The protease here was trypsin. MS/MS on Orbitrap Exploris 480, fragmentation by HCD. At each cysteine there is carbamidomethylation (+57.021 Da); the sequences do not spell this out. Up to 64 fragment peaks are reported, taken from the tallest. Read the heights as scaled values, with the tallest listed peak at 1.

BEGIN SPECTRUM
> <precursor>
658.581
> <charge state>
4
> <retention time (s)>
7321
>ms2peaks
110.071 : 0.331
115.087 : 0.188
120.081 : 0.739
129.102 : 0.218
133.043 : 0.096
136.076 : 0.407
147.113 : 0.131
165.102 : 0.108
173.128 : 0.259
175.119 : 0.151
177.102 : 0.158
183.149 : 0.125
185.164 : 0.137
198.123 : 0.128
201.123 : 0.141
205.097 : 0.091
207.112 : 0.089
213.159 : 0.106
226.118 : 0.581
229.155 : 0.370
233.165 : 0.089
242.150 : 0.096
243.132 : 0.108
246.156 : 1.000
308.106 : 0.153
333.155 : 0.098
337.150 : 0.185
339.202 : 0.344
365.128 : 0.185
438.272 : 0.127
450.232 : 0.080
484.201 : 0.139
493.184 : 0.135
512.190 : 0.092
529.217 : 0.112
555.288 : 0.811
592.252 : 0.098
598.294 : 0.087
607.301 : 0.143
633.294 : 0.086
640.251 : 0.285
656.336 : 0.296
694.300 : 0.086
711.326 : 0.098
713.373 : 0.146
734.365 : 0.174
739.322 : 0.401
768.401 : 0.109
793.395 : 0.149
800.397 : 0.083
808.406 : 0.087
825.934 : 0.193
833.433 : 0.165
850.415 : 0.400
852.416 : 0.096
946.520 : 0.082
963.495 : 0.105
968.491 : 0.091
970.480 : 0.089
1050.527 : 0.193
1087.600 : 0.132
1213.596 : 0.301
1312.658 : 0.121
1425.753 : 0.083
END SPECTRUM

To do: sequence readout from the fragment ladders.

The precursor has m/z 658.581 and charge 4+, which gives a neutral mass of 2630.295 Da.

Beginning at water plus a proton (19.018), read the y ions from the C-terminus:
y1 175.119: +156.101 = R
y2 246.156: +71.037 = A
y? 555.288: +309.132 = a stretch of undetermined residues
y? 656.336: +101.048 = T
y? 793.395: +137.059 = H
y? 850.415: +57.020 = G
y? 963.495: +113.080 = L/I
y? 1050.527: +87.032 = S
y? 1213.596: +163.069 = Y
y? 1312.658: +99.062 = V
y? 1425.753: +113.095 = L/I
Delta (MH+ - last y): 1205.55 = a stretch of undetermined residues

b series (read from the N-terminus; start 1.007, a proton):
b2 308.106: +307.099 = maybe C(+57.02) + F; order not shown
b3 365.128: +57.022 = G
b4 512.190: +147.062 = F
b5 640.251: +128.061 = Q
b6 739.322: +99.071 = V

Across the two ladders, b 739.322 to the complement of y 1425.753: 467.23 = a stretch of undetermined residues

From these steps alone: (307.099 Da)GFQV(467.23 Da)LVYSLGHT(309.132 Da)AR. Mass does not tell L from I, so L stands for either.

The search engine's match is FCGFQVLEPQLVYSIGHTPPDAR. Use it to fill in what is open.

Gap 307.099 -> FC[Carbamidomethyl] (307.099)
Gap 467.23 -> LEPQ (467.238)
Gap 309.132 -> PPD (309.132)
Peptide mass: 2630.295 Da (calculated).

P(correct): 0.99
Marked peaks: 175.119 is y1, 246.156 is y2, 555.288 is y5, 656.336 is y6, 793.395 is y7, 850.415 is y8, 963.495 is y9, 1050.527 is y10, 1213.596 is y11, 607.301 is y11²⁺, 1312.658 is y12, 1425.753 is y13, 713.373 is y13²⁺, 825.934 is y15²⁺, 308.106 is b2, 365.128 is b3, 512.190 is b4, 640.251 is b5, 739.322 is b6, 598.294 is y11-H2O²⁺, 768.401 is y14-H2O²⁺, 484.201 is a4, 711.326 is a6, 173.128 is internal SI-CO, 177.102 is internal GF-CO, 185.164 is internal VL-CO, 198.123 is internal PQ-CO, 201.123 is internal SI, 205.097 is internal GF, 213.159 is internal VL, 226.118 is internal PQ, 242.150 is internal QL, 243.132 is internal LE, 333.155 is internal GFQ, 339.202 is internal PQL, 438.272 is internal PQLV, 493.184 is internal CGFQ, 110.071 is H immonium, 120.081 is F immonium, 133.043 is C(cam) immonium, 136.076 is Y immonium